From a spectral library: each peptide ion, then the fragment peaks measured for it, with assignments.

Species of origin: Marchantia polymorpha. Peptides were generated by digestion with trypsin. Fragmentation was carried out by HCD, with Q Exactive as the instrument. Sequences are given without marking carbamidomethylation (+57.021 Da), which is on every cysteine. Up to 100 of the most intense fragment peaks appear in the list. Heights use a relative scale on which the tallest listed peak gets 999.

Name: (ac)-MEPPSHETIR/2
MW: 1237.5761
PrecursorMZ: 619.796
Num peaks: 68
101.072 23
102.056 217 imm E
104.054 51 imm M
104.071 140
110.072 62 imm H
120.082 43
129.067 22
129.103 65
130.087 30
133.086 19
136.077 24
141.656 20
146.064 124 a1
147.114 23
157.097 17 internal-PS-28
167.119 20
173.130 42
174.059 155 b1
175.107 25
175.120 79 y1
178.054 53
181.844 16
183.114 30
185.093 16 internal-PS
186.088 44
187.109 52
188.093 18
199.109 23
199.181 100
201.124 33
202.083 158
207.082 23
209.093 29
210.025 20
215.142 29 internal-TI
227.177 54
228.135 20
245.114 47
270.111 50
284.162 42
302.174 47
303.100 81 b2
315.167 205
328.181 35 y5^2
341.222 26
375.165 38
378.144 19
386.241 21
389.250 47 y3
420.224 207 y7^2
468.750 999 y8^2
518.294 42 y4
524.265 111 y9-18^2
553.872 18
602.341 296
627.358 23
642.168 21
645.376 24
655.352 62 y5
742.383 66 y6
762.378 27
795.447 44
839.440 256 y7
936.494 269 y8
967.513 20
1011.521 21
1012.524 26
1263.579 22
Est. probability: 99%